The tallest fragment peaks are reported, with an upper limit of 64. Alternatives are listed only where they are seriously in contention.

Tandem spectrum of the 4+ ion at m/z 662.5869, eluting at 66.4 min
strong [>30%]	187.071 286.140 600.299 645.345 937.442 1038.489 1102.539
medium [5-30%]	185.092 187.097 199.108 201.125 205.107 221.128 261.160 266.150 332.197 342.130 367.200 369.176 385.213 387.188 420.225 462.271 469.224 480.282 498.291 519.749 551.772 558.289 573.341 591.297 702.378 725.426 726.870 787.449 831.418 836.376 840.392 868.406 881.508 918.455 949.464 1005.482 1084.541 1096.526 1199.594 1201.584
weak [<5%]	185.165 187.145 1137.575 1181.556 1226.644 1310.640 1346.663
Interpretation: KQSDVYDIFVPEDTEGVTLHVQK [0.90]
Formula: C118H183N29O40; Theoretical neutral mass: 2646.3177 Da; Precursor error: +0.3 ppm; Cleavages seen: 8 of 22; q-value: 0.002; Source protein: Kelch domain-containing protein, putative (PF3D7_1468100, Q8IKF6); Residues: 70-92; Observed mass: 2646.318 Da
Peak labels: b5 (558.29), y6 (725.43), y13²⁺ (726.87), b7 (836.38), y8 (881.51), b8 (949.46), b9 (1096.53), y11 (1226.64)

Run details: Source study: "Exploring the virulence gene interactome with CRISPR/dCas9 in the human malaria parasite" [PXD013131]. Material from Plasmodium falciparum 3D7 was analysed. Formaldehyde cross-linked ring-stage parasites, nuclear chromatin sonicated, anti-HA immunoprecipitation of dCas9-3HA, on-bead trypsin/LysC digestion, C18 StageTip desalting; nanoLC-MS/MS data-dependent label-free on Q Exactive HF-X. Recorded for this sample: strain: 3D7. Enzyme: trypsin. The spectra come from Q Exactive HF-X, and fragmentation was by HCD.